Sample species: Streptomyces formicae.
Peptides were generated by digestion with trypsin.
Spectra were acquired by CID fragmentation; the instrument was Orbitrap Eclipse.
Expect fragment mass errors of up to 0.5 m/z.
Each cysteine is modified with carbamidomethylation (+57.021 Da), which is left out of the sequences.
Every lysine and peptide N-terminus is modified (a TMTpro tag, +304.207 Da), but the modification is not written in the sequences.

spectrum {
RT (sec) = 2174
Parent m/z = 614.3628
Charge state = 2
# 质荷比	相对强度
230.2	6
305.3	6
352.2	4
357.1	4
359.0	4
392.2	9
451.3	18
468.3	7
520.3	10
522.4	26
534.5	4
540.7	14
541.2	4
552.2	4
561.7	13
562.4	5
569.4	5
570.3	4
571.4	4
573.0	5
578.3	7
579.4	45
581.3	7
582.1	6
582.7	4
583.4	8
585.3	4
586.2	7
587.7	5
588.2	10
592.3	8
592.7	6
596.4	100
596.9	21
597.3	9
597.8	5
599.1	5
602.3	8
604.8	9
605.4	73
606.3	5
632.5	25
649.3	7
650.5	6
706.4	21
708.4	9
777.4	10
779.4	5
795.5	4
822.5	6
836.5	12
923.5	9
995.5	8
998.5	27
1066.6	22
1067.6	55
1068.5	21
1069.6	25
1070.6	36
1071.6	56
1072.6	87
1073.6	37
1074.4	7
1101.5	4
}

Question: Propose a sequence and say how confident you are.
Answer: TGGEGAK
Chance of being right: 85%
Not ruled out: SGAGEAK, 10%
More than one peptide fits the precursor and some of the fragments.

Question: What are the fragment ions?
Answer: y1 at 451.3, b3 at 520.3, y2 at 522.4, y3-NH3 at 562.4, y3 at 579.4, prec-H2O++ at 605.4, b4 at 649.3, b5 at 706.4, y4 at 708.4, b6 at 777.4, y6 at 822.5

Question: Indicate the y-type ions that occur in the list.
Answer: y1, y2, y3, y4 and y6.

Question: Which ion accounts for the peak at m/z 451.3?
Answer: Peak at m/z 451.3, assigned y1: the last residue (K), charge 1+.